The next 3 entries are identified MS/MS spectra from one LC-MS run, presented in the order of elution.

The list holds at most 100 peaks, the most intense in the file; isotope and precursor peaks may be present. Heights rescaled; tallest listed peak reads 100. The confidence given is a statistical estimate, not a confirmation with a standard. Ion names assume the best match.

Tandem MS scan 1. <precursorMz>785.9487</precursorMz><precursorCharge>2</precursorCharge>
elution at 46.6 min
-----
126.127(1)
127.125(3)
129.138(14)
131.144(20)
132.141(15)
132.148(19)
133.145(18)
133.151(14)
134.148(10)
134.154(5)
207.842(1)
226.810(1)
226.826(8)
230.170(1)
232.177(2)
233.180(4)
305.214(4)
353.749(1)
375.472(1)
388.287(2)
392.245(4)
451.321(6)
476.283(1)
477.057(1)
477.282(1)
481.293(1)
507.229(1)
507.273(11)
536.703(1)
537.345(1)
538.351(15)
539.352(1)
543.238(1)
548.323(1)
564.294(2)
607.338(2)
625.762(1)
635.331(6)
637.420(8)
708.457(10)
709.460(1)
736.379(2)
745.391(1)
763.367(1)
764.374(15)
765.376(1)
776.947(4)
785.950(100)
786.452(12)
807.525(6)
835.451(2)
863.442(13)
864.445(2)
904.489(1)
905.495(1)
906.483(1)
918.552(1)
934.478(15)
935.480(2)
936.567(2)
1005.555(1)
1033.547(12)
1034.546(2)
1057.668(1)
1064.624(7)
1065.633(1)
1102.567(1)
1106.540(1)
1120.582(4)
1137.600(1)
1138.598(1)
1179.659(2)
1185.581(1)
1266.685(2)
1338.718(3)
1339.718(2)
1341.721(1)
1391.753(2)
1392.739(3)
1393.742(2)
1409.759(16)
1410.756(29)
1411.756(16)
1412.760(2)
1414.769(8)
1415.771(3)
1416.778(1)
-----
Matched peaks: y1 (451.321), y2 (538.351), y3 (637.420), y4 (708.457), y5 (807.525), y6 (936.567), y8 (1064.624), y9 (1179.659), b1 (392.245), b2 (507.273), b3 (564.294), b4 (635.331), b5 (764.374), b6 (863.442), b7 (934.478), b8 (1033.547), b9 (1120.582), y6-H2O (918.552), b9-H2O (1102.567), a4 (607.338), a5 (736.379), a6 (835.451), a7 (906.483), a8 (1005.555), precursor-H2O++ (776.947), precursor++ (785.950), intact tag (305.214), reporter ion (126.127), reporter ion (127.125), reporter ion (129.138), reporter ion (131.144), reporter ion (132.141), reporter ion (132.148), reporter ion (133.145), reporter ion (133.151), reporter ion (134.148), reporter ion (134.154), y2 isotope (539.352), y4 isotope (709.460), b5 isotope (765.376), precursor++ isotope (786.452), b6 isotope (864.445), b7 isotope (935.480), b8 isotope (1034.546), y8 isotope (1065.633)
Peptide call: [TMTpro]-SDGAEVAVSK[TMTpro] [0.99]
Mods: a TMTpro tag on the N-terminus and a TMTpro tag on K10; Calculated mass: 1569.8859 Da; Precursor mass error: -2.0 ppm; Matched intensity: 76%; Bonds covered: 9 of 9; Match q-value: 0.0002

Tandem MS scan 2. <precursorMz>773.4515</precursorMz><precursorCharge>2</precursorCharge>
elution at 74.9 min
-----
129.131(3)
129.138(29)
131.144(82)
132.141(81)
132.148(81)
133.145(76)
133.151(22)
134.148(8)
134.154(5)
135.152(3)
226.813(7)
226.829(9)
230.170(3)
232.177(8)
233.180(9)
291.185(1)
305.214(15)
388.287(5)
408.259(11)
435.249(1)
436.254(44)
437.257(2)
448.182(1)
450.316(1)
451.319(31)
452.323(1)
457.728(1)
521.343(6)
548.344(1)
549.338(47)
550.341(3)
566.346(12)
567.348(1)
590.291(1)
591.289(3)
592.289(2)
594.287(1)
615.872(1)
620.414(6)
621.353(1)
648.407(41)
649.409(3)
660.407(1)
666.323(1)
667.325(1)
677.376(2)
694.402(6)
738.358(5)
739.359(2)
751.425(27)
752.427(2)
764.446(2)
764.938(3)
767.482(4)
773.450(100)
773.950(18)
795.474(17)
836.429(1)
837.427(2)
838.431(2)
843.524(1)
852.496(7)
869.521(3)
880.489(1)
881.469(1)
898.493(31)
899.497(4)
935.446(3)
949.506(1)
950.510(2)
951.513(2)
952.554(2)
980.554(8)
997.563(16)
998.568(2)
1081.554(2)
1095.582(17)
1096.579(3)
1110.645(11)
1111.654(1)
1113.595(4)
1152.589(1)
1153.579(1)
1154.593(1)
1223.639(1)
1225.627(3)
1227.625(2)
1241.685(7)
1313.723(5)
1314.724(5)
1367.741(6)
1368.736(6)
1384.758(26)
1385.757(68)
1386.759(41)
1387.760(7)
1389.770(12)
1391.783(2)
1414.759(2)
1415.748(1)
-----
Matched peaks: y1 (451.319), y2 (566.346), y3 (694.402), y4 (751.425), y5 (898.493), y6 (997.563), y7 (1110.645), b1 (436.254), b2 (549.338), b3 (648.407), b4 (795.474), b5 (852.496), b6 (980.554), b7 (1095.582), y3-NH3 (677.376), y5-H2O (880.489), y5-NH3 (881.469), a1 (408.259), a2 (521.343), a3 (620.414), a4 (767.482), a6 (952.554), precursor-H2O++ (764.446), precursor-NH3++ (764.938), precursor++ (773.450), internal FGQD (448.182), intact tag (305.214), reporter ion (129.131), reporter ion (129.138), reporter ion (131.144), reporter ion (132.141), reporter ion (132.148), reporter ion (133.145), reporter ion (133.151), reporter ion (134.148), reporter ion (134.154), reporter ion (135.152), b1 isotope (437.257), y1 isotope (452.323), b2 isotope (550.341), y2 isotope (567.348), b3 isotope (649.409), y4 isotope (752.427), precursor++ isotope (773.950), y5 isotope (899.497), y6 isotope (998.568), b7 isotope (1096.579), y7 isotope (1111.654)
Peptide call: [TMTpro]-MLVFGQDK[TMTpro] [0.99]
Mods: a TMTpro tag on the N-terminus and a TMTpro tag on K8; Calculated mass: 1544.8882 Da; Precursor mass error: +0.2 ppm; Matched intensity: 76%; Bonds covered: 7 of 7; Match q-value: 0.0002

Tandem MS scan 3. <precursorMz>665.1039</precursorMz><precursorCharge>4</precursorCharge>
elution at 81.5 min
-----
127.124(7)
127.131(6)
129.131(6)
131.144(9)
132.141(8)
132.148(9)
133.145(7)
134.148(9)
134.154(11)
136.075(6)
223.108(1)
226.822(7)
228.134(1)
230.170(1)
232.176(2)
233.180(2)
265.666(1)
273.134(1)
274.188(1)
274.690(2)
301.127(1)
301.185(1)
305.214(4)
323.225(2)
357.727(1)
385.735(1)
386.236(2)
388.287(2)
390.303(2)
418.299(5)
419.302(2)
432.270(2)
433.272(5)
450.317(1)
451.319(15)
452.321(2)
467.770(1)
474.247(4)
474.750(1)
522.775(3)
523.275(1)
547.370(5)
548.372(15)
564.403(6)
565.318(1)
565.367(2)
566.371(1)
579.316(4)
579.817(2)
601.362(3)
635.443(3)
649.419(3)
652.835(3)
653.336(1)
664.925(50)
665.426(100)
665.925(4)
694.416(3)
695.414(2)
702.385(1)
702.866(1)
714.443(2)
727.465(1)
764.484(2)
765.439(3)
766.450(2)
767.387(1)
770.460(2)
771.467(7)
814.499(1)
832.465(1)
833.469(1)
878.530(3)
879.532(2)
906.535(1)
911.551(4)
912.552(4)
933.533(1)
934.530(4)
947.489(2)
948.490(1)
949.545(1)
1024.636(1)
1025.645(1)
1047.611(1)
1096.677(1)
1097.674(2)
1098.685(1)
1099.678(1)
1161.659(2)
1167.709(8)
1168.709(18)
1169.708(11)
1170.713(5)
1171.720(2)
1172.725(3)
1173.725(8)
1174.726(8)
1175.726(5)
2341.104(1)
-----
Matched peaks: y1 (451.319), y2 (564.403), y3 (727.465), y4 (814.499), b4 (832.465), b5 (947.489), b5++ (474.247), b6++ (522.775), b7++ (579.316), b8++ (652.835), b10++ (767.387), Y immonium (136.075), intact tag (305.214), reporter ion (127.124), reporter ion (127.131), reporter ion (129.131), reporter ion (131.144), reporter ion (132.141), reporter ion (132.148), reporter ion (133.145), reporter ion (134.148), reporter ion (134.154), y1 isotope (452.321), b5++ isotope (474.750), b6++ isotope (523.275), b7++ isotope (579.817), b8++ isotope (653.336), b4 isotope (833.469), b5 isotope (948.490)
Peptide call: [TMTpro]-YHLNDPIM[Oxidation]TQYFSYLK[TMTpro] [0.99]
Mods: a TMTpro tag on the N-terminus, oxidation on M8 and a TMTpro tag on K16; Calculated mass: 2656.3856 Da; Precursor mass error: +0.3 ppm; Matched intensity: 27%; Bonds covered: 10 of 15; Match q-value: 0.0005

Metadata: The proteins underwent trypsin digestion. Run on Orbitrap Fusion Lumos.